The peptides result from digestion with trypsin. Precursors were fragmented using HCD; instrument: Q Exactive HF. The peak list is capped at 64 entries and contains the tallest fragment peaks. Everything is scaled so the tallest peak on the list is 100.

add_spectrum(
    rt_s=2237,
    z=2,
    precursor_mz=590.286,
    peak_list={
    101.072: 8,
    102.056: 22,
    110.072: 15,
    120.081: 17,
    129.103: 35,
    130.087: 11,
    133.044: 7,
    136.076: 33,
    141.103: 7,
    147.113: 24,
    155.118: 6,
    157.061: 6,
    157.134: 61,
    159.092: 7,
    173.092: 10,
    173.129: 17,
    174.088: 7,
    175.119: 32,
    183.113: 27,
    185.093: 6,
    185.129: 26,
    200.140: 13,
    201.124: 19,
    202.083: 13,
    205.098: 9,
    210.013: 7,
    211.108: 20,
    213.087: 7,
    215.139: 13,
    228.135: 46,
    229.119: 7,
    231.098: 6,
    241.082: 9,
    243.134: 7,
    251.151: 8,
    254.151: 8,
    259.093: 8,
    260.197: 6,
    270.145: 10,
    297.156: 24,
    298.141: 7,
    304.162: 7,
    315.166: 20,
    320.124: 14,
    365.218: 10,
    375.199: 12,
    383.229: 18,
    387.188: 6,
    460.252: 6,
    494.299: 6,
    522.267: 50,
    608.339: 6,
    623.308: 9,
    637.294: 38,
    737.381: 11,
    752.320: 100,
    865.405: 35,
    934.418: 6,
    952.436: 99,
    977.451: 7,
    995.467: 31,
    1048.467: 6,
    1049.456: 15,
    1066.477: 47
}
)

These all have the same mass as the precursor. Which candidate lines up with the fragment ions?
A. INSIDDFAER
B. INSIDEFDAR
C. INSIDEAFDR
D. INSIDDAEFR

Final answer: A, INSIDDFAER. b and y ions matched to peaks: 11 for A, 9 for B, 8 for C and 9 for D.

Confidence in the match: very strong, 99%
Assignments:
| m/z | ion |
|---|---|
| 175.119 | y1 |
| 304.162 | y2 |
| 375.199 | y3 |
| 522.267 | y4 |
| 637.294 | y5 |
| 752.320 | y6 |
| 865.405 | y7 |
| 952.436 | y8 |
| 1066.477 | y9 |
| 228.135 | b2 |
| 315.166 | b3 |
| 934.418 | y8-H2O |
| 1048.467 | y9-H2O |
| 1049.456 | y9-NH3 |
| 211.108 | b2-NH3 |
| 297.156 | b3-H2O |
| 298.141 | b3-NH3 |
| 200.140 | a2 |
| 173.129 | internal SI-CO |
| 174.088 | internal NS-CO |
| 183.113 | internal SI-H2O |
| 201.124 | internal SI |
| 202.083 | internal NS |
| 229.119 | internal ID |
| 102.056 | E immonium |
| 120.081 | F immonium |